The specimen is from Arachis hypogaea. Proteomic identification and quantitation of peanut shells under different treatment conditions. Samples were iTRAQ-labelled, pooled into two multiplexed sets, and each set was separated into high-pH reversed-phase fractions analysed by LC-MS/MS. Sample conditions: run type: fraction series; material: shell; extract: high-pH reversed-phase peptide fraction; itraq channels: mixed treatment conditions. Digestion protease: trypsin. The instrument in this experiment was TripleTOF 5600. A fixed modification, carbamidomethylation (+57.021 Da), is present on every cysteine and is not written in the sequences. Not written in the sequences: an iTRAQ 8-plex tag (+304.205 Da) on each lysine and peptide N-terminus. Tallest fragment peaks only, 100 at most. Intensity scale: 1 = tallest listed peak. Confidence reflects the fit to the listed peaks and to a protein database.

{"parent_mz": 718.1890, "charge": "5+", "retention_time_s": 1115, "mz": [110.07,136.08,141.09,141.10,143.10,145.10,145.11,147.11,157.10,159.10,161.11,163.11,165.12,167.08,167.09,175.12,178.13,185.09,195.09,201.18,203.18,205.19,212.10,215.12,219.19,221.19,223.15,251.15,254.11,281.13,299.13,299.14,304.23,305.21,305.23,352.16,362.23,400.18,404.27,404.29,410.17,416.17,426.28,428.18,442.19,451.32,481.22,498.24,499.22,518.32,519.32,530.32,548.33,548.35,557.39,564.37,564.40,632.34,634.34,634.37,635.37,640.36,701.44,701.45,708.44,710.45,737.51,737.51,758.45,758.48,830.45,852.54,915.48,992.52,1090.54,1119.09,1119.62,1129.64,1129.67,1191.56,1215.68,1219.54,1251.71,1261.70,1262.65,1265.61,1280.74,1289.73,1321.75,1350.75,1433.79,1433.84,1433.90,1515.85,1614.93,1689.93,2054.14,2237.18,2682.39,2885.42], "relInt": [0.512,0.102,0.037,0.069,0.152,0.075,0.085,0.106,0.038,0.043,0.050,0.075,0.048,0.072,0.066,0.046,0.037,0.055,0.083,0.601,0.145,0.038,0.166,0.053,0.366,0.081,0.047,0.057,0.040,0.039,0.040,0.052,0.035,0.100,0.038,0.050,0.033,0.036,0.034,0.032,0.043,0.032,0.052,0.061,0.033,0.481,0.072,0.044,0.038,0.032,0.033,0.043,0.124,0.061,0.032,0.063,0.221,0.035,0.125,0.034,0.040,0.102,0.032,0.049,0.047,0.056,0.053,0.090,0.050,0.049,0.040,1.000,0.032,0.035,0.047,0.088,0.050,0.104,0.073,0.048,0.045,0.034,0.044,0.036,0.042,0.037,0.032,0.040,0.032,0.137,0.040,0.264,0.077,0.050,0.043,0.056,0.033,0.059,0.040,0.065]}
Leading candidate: KDPNSEAPSSSTYVPRDEIFGHLK (almost certain)
Modified residues: only the fixed ones
Elemental formula: C138[13C]21H252N41[15N]3O49
Calculated mass: 3585.9195 Da
Error: -3.0 ppm
Bond coverage: 12 of 23
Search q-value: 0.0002
Precursor neutral mass: 3585.909 Da
Interpreted peaks: 110.07: imm(H); 136.08: imm(Y); 451.32: y1; 564.40: y2; 640.36: b6 2+; 701.45: y3; 737.51: b1; 758.48: y4; 852.54: b2; 1119.09: y17 2+; 1129.67: y7-H2O; 1261.70: b6-H2O; 1262.65: y20 2+; 1350.75: b7; 1515.85: y10; 1614.93: y11; 2237.18: y17; 2682.39: b19